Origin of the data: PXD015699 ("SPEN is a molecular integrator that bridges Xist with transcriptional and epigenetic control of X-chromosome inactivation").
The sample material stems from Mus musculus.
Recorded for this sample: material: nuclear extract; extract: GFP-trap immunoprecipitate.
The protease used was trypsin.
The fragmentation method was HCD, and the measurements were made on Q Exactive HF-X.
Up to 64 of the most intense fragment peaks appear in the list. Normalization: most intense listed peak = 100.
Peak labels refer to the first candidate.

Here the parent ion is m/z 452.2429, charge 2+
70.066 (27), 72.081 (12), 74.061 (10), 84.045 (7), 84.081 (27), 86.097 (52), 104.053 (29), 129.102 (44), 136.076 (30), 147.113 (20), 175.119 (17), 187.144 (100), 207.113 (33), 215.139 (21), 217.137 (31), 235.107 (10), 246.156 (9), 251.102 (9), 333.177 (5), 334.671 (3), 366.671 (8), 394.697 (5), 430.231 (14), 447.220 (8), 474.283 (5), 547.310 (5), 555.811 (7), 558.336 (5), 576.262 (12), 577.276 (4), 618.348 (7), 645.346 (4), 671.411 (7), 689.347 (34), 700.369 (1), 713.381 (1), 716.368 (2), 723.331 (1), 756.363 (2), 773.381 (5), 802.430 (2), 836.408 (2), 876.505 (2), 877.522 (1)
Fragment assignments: 147.11: y1, 333.18: y3, 447.22: y4, 576.26: y5, 689.35: y6, 802.43: y7, 215.14: b2, 129.10: y1-H2O, 74.06: a1, 187.14: a2, 84.05: immonium E-H2O, 84.08: immonium K-NH3, 86.10: immonium L/I
Suggested sequence: TLIENGEK
Est. probability: 98%
Mods: none | Error: +0.4 ppm | Bond coverage: 6 of 7 | Protein: Nuclear pore glycoprotein p62 (Nup62, Q63850) | Location: 368-375 | Precursor neutral mass: 902.471 Da